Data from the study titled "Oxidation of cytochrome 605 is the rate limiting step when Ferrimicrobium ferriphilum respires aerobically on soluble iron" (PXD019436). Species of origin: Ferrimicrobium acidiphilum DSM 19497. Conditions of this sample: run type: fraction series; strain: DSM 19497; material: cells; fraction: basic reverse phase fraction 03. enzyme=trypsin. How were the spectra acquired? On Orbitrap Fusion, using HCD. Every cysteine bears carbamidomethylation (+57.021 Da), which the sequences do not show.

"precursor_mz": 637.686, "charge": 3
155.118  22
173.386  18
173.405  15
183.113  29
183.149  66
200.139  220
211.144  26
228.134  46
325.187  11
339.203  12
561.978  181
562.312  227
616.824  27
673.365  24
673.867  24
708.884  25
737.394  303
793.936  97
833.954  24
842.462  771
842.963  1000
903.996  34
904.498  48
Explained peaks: y(10)++ 616.824, y(11)++ 673.365, y(12)++ 708.884, y(13)++ 737.394, y(14)++ 793.936, y(15)++ 842.462, y(15)+++ 561.978, b(2)+ 228.134, b(3)+ 325.187, y(15)-NH3++ 833.954, a(2)+ 200.139, int. LP-CO 183.149, int. LP 211.144, int. PIGA 339.203, y(15)+++ isotope 562.312, y(11)++ isotope 673.867, y(15)++ isotope 842.963
ID: NLPIGAIVEEVANRYPR
Confidence: 90%
Next best: -
PTMs: none
Formula: C85H139N25O25
Intensity explained: 95%
Cleavages seen: 6 of 16
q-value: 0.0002
Protein: DNA-directed RNA polymerase subunit beta' (rpoC, A0A0D8FX28)
Protein positions: 684-700
Protein's organism: Ferrimicrobium acidiphilum
Measured neutral mass: 1910.036 Da